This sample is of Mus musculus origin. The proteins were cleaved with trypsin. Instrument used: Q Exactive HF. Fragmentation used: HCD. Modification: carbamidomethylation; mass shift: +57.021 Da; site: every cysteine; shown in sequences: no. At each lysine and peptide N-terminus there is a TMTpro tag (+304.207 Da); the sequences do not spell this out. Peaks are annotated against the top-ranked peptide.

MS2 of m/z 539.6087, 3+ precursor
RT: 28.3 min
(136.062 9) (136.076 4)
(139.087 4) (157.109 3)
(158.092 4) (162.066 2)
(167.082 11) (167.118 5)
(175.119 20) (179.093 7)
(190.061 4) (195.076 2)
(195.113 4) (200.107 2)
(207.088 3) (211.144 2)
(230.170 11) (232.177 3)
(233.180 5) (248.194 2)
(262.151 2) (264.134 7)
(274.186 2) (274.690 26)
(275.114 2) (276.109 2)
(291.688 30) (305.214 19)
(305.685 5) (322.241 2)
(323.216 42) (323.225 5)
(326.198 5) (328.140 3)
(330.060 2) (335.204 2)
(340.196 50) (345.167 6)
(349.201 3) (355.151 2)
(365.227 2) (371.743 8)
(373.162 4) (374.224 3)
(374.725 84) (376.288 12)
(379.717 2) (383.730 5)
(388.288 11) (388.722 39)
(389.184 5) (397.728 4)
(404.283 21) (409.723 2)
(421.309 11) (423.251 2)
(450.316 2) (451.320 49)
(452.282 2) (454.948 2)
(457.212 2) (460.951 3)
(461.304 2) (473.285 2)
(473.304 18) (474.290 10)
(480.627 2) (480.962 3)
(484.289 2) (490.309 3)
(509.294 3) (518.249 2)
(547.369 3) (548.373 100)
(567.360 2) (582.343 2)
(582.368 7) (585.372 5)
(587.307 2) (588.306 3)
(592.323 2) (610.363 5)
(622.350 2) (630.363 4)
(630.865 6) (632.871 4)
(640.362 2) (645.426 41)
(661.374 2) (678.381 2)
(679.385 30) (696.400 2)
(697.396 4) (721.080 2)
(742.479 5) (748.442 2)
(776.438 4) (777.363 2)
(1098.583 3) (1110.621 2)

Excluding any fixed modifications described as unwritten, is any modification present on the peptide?
Yes, modified as follows: phosphorylation on S2 and phosphorylation on S4.

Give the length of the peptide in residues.
Residues: 8.

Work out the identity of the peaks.
y1 +K 451.320
y2 +P 548.373
y2++ 274.690
y3 +P 645.426
y3++ 323.216
y4 +P 742.479
y4++ 371.743
b1 +V 404.283
b2-H3PO4 473.304
b3-H3PO4 610.363
b3-H3PO4++ 305.685
b4-H3PO4 777.363
b4-H3PO4++ 389.184
a1 376.288
tag ion 305.214

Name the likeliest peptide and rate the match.
VS[Phospho]HS[Phospho]PPPK
Assignment confidence: high, 99%

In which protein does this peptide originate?
Serine/arginine repetitive matrix protein 1 (Srrm1, Q52KI8), residues 654 to 661.

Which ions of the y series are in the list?
y1, y2, y3 and y4.